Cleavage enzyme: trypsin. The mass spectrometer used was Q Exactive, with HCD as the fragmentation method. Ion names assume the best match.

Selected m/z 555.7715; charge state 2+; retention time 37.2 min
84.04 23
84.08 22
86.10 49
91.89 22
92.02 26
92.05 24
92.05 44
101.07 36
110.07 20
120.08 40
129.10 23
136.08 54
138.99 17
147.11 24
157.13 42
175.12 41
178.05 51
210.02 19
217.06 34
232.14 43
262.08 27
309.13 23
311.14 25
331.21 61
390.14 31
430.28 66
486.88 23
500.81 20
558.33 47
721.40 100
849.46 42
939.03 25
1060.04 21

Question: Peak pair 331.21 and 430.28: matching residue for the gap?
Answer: The gap comes to 99.07. The residue that fits is valine (V), residue mass 99.07.

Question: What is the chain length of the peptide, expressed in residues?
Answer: It has 9 residues.

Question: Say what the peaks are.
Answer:
y1+	175.12
y2+	232.14
y3+	331.21
y4+	430.28
y5+	558.33
y6+	721.40
y7+	849.46
b2+	262.08
b3+	390.14
imm(Q-NH3)	84.04
imm(Q)	101.07
imm(Y)	136.08

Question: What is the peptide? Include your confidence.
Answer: M[+15.9949]NQYQVVGR
Match confidence: 99%

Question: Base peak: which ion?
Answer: At m/z 721.40 the ion is y6+, which denotes the last 6 residues (YQVVGR), charge 1+.

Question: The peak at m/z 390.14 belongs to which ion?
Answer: m/z 390.14 is identified as b3+, representing the first 3 residues (MNQ), charge 1+.

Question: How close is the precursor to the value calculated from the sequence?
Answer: -0.3 ppm, based on a calculated m/z of 555.7717.

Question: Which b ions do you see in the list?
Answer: b2 and b3.